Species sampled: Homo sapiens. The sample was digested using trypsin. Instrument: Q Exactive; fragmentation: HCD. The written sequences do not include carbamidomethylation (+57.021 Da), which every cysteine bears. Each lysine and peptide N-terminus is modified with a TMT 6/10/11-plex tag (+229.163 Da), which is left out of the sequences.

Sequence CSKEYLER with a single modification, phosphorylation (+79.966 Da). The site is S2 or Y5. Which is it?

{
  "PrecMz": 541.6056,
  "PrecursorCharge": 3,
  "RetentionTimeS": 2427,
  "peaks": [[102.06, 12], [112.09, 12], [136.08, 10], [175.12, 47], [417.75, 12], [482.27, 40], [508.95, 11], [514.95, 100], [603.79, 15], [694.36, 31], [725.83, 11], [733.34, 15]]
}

The position is Y5, as in CSKEY(ph)LER. The ions b3²⁺ at 417.75 and b4²⁺ at 482.27 fit Y5 and not S2.

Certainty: very high
Identified fragments:
- 175.12: y1
- 482.27: b4²⁺
- 603.79: b5²⁺
- 102.06: immonium E
- 417.75: b3²⁺
- 112.09: immonium R-NH3
- 508.95: precursor-H3PO4³⁺
- 136.08: immonium Y